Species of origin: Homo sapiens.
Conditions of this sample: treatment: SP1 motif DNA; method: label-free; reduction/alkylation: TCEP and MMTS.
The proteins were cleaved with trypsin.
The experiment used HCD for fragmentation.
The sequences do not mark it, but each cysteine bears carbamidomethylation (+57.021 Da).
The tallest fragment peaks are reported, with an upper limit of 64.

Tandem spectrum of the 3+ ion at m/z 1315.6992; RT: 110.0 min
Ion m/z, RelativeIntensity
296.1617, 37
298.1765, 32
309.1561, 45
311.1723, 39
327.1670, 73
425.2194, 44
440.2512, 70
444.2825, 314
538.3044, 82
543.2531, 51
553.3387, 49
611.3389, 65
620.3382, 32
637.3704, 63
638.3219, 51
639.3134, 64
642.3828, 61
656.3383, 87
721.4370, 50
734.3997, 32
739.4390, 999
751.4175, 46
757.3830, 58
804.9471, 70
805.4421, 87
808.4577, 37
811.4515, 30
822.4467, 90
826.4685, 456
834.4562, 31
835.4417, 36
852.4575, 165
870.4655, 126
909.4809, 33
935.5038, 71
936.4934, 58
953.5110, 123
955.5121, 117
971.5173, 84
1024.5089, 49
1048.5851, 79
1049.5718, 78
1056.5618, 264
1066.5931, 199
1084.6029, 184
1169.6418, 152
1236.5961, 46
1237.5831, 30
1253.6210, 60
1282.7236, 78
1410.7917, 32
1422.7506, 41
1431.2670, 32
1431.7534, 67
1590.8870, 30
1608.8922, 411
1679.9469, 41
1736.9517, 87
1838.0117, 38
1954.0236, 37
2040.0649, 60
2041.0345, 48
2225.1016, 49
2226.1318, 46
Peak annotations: 296.1617: internal-PPT; 298.1765: internal-PLS; 309.1561: internal-PTQ-18; 311.1723: b4-18; 327.1670: internal-PTQ; 425.2194: b6-18; 440.2512: internal-PTQL; 444.2825: y4; 553.3387: internal-PTQLL; 637.3704: internal-PVNNLV; 638.3219: b8-18; 639.3134: b8-17; 642.3828: y6; 656.3383: b8; 721.4370: y7-18; 739.4390: y7; 757.3830: b9; 804.9471: y15^2; 805.4421: y15^2 13C; 808.4577: y8-18; 826.4685: y8; 852.4575: b10-18; 870.4655: b10; 953.5110: b11-18; 955.5121: y9; 971.5173: b11; 1056.5618: y10; 1066.5931: b12-18; 1084.6029: b12; 1169.6418: y11; 1282.7236: y12; 1410.7917: y13; 1422.7506: y28-17^2; 1431.2670: y28^2; 1590.8870: y15-18; 1608.8922: y15; 1679.9469: y16; 1736.9517: y17; 1838.0117: y18; 2040.0649: y20
Sequence: LTGGGGNVTLTLPVNNLVNASDTGAPTQLLTESPPTPLSK, 99%
Calculated mass: 3944.0742 Da
Precursor mass error: +0.4 ppm
Matched intensity: 80%
Organism: Homo sapiens
Residues the ladder does not order: L1-V8, P13-A20, S21-D22, P26-T27, P35-T36, P37-K40